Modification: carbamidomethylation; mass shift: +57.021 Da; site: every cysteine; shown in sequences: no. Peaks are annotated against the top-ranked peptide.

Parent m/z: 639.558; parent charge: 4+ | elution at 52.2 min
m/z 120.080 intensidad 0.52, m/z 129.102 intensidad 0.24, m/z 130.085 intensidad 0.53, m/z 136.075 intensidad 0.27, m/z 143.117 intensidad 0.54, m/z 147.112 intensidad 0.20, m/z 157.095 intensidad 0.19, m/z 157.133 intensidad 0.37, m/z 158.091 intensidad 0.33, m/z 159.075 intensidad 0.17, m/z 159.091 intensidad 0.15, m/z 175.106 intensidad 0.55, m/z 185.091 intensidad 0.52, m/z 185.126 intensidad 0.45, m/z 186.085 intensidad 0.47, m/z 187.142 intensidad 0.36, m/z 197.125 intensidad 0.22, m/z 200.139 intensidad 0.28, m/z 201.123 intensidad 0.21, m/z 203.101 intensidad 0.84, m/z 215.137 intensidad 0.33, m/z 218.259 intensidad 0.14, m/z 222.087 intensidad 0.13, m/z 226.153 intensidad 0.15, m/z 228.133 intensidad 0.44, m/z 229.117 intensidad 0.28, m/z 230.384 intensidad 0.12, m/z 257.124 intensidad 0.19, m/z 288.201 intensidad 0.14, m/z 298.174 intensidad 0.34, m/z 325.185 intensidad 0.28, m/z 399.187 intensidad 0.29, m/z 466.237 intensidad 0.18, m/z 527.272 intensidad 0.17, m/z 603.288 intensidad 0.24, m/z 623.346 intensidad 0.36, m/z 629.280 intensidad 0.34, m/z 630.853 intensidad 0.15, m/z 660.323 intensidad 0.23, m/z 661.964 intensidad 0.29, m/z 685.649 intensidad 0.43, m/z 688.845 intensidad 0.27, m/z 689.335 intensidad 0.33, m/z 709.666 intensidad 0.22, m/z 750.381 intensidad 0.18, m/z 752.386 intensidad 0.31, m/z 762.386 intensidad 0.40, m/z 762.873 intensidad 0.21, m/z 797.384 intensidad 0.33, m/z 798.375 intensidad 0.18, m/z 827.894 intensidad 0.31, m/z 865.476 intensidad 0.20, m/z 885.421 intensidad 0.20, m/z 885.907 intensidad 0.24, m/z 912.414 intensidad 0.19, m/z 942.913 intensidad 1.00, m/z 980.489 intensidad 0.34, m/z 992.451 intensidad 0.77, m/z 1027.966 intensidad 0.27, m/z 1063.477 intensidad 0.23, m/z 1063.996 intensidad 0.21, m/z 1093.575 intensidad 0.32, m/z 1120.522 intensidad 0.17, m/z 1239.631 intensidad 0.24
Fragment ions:
* 466.237 = y3 +YQR
* 603.288 = y4 +H
* 660.323 = y5 +G
* 797.384 = y6 +H
* 399.187 = y6++
* 912.414 = y7 +D
* 1239.631 = y10 +TLI
* 688.845 = y11++ +H
* 762.386 = y12++ +F
* 827.894 = y13++ +M
* 885.421 = y14++ +D
* 942.913 = y15++ +D
* 992.451 = y16++ +V
* 661.964 = y16+++
* 1027.966 = y17++ +A
* 685.649 = y17+++
* 1063.477 = y18++ +A
* 1120.522 = y19++ +N
* 203.101 = b2 +TT
* 158.091 = y1-NH3
* 185.091 = b2-H2O
* 298.174 = b3-H2O
* 175.106 = a2
* 186.085 = internal NA
* 187.142 = internal TL-CO
* 197.125 = internal TL-H2O
* 200.139 = internal LN-CO
* 201.123 = internal ID-CO
* 215.137 = internal TL
* 228.133 = internal LN
* 229.117 = internal ID
* 257.124 = internal NAA
* 120.080 = Imm-F
* 136.075 = Imm-Y
Putative IDs:
1. TTLNAAVDDMFHTLIDHGHYQR (0.99)
Elemental formula: C111H167N33O35S; Monoisotopic mass: 2554.2023 Da; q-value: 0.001; Measured neutral mass: 2554.203 Da; Peptide ends: one end was not made by the enzyme

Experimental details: Digestion was done with trypsin. Mass spectrometer: Orbitrap Exploris 480. Fragmentation method: HCD.